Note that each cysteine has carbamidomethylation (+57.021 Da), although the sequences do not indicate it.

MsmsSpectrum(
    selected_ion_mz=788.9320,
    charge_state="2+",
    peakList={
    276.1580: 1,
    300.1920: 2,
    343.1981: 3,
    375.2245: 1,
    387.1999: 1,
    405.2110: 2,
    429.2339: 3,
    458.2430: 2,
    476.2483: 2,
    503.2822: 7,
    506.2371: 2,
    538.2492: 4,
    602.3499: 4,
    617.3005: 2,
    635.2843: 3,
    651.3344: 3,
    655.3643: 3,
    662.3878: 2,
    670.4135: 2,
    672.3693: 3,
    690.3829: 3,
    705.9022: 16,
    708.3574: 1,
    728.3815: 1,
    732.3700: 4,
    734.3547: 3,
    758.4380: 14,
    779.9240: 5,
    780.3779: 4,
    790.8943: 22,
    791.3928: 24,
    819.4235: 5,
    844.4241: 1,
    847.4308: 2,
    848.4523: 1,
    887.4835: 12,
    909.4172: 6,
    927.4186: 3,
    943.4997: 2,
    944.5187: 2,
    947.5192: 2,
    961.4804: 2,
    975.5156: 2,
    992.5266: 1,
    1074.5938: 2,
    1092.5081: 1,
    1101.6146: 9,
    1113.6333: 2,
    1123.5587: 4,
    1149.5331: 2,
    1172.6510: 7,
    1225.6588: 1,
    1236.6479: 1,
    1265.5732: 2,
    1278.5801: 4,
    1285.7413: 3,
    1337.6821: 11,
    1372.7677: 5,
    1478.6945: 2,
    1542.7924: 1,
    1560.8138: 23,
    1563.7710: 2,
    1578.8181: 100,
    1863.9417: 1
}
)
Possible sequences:
#1 GFSIAK(hib)EGVVGAVEK: probable
Modifications: hydroxyisobutyrylation on K6; Molecular formula: C71H117N17O23; Precursor error: -0.9 ppm; Explained intensity: 26%; Bonds covered: 10 of 14; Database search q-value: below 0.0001; Organism: Mus musculus; Observed mass: 1575.849 Da
Assigned peaks: 276.1580 = y2, 375.2245 = y3, 503.2822 = y5, 602.3499 = y6, 758.4380 = y8, 887.4835 = y9, 1101.6146 = y10, 1172.6510 = y11, 1285.7413 = y12, 1372.7677 = y13, 405.2110 = b4, 476.2483 = b5, 690.3829 = b6, 819.4235 = b7, 975.5156 = b9, 1074.5938 = b10, 429.2339 = y4-NH3, 387.1999 = b4-H2O, 458.2430 = b5-H2O, 672.3693 = b6-H2O, 662.3878 = a6, 947.5192 = a9, 779.9240 = prec-H2O²⁺

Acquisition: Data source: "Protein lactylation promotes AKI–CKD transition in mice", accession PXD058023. Sample from Mus musculus. The study asks whether protein lactylation drives the transition from acute kidney injury to chronic kidney disease in mice. Severe and moderate ischemic AKI models (35 or 25 min bilateral renal ischemia) were compared, and the lactylome of kidney tissue was profiled over time after injury. The proteins underwent trypsin digestion. Measurements were performed with timsTOF Pro as the instrument. Processing: isotope clusters collapsed and converted to charge 1; other peaks left as measured.